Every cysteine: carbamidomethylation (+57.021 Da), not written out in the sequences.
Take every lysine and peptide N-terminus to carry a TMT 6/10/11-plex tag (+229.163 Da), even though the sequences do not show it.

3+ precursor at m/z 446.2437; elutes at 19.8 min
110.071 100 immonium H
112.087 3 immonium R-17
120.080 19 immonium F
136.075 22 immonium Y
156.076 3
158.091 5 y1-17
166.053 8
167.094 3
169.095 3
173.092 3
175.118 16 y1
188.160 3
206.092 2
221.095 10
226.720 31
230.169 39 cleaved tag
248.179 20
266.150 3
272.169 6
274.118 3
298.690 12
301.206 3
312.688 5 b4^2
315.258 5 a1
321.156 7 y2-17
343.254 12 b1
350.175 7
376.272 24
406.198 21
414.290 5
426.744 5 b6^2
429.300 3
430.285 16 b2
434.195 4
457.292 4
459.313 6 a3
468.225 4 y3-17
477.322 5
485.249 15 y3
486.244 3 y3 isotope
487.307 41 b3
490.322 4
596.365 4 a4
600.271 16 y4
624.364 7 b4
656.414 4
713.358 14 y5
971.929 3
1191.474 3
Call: ISGHLDFYR
Confidence: almost certain, 99%
Mods: only the fixed ones; Calculated mass: 1335.7138 Da; Precursor mass error: -3.4 ppm; Explained intensity: 64%; Bonds covered: 7 of 8; Residues the ladder does not order: F7-Y8

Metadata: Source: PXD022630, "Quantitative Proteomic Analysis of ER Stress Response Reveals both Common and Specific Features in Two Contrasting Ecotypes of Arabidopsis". Taxon: Arabidopsis thaliana. Conditions of this sample: material: whole seedlings. Enzyme used for proteolysis: trypsin. Instrument: Q Exactive (fragmentation by HCD).